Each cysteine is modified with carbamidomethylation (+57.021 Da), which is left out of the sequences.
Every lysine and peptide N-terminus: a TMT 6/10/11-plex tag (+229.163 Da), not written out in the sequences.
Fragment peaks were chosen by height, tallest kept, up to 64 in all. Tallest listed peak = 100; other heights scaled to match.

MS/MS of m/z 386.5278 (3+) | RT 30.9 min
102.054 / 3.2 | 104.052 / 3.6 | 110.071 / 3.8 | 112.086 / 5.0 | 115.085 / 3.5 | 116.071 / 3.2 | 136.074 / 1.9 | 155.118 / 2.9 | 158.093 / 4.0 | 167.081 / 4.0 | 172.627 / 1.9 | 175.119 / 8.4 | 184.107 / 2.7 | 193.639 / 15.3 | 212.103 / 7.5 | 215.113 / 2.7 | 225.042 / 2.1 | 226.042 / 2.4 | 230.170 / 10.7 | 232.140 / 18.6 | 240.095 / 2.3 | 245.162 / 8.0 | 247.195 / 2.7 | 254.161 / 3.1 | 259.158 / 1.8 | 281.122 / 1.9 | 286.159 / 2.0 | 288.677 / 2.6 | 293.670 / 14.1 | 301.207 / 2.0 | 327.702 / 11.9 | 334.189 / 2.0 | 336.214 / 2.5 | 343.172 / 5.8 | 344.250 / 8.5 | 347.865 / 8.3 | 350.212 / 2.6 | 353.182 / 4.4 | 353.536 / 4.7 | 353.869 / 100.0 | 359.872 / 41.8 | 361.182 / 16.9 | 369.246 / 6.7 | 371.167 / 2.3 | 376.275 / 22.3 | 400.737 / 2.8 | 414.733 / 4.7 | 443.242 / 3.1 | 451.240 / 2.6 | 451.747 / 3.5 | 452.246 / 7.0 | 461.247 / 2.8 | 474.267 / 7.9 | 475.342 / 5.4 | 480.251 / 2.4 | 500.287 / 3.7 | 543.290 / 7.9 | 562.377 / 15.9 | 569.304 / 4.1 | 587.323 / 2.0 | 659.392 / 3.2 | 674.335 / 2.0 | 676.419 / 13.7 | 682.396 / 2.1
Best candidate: RMS[Phospho]LEGR
Certainty: 99%
Modified residues: phosphorylation on S3
Formula: C41[13C]4H82N14[15N]O16PS
Calculated monoisotopic mass: 1156.5627 Da
Explained intensity: 50%
Bond coverage: 6 of 6
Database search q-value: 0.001
Organism: Mus musculus
Measured neutral mass: 1156.562 Da
Order not shown by the fragments: none
Matched peaks: 102.054 immonium E | 104.052 immonium M | 112.086 immonium R-NH3 | 158.093 y1-NH3+ | 175.119 y1+ | 193.639 b1++ | 215.113 y2-NH3+ | 230.170 intact tag | 232.140 y2+ | 259.158 b2++ | 293.670 b3-H3PO4++ | 343.172 y3-H2O+ | 350.212 b4-H3PO4++ | 353.869 precursor-H3PO4+++ | 361.182 y3+ | 414.733 b5-H3PO4++ | 443.242 b6-H3PO4++ | 474.267 y4+ | 500.287 b2-NH3+ | 543.290 y5-H3PO4+ | 674.335 y6-H3PO4+

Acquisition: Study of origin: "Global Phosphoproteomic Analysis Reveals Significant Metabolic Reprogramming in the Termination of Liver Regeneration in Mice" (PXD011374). The sample was sourced from Mus musculus. The sample: material: liver; extract: phosphopeptides (IMAC enrichment). The protein sample was treated with trypsin for digestion. Mass spectrometer: Q Exactive Plus. Fragmentation method: HCD.